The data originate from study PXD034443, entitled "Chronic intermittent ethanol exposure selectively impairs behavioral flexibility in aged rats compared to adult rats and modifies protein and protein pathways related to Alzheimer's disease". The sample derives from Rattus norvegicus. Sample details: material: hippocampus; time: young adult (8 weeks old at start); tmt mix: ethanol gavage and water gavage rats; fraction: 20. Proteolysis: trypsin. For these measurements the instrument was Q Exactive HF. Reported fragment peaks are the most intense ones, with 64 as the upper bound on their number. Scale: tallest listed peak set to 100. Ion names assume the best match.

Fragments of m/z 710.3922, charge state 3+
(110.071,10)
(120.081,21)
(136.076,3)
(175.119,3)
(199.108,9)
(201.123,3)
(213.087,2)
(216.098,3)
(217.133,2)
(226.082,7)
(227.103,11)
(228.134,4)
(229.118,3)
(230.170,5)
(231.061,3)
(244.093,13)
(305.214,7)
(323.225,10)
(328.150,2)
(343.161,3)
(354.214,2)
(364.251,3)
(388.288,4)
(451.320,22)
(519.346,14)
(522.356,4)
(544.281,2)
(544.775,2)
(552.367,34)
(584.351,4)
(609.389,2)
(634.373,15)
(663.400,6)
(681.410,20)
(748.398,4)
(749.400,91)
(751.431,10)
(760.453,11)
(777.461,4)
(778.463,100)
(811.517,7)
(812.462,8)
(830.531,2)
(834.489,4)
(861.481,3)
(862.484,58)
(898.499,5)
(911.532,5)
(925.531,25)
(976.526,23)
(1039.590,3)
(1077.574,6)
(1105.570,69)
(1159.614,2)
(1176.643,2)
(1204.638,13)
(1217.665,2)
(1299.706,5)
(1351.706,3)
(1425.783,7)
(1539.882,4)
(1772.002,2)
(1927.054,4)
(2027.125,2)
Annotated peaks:
120.081 → F immonium
199.108 → int PE-CO
201.123 → int ID-CO
216.098 → int NE-CO
226.082 → int NE-H2O
227.103 → int PE
228.134 → int LN
229.118 → int ID
231.061 → int DD
244.093 → int NE
305.214 → whole tag
328.150 → int PET
343.161 → int DLN
451.320 → y1
519.346 → b2
552.367 → y2
634.373 → b3
663.400 → y3-H2O
681.410 → y3
748.398 → y10++
749.400 → b4
760.453 → y4-H2O
778.463 → y4
834.489 → a5
862.484 → b5
925.531 → y5
976.526 → b6
1077.574 → a7
1105.570 → b7
1176.643 → a8
1204.638 → b8
1351.706 → b9
Proposed peptide: [TMTpro]-TIDDLNEVFPETK[TMTpro]
Conf.: very high, 99%
Chemical formula: C83[13C]14H155N17[15N]4O31 | Bond coverage: 11 of 12 | Protein: ATP synthase peripheral stalk subunit d, mitochondrial (Atp5pd, P31399) | Protein's organism: Rattus norvegicus | Measured neutral mass: 2128.155 Da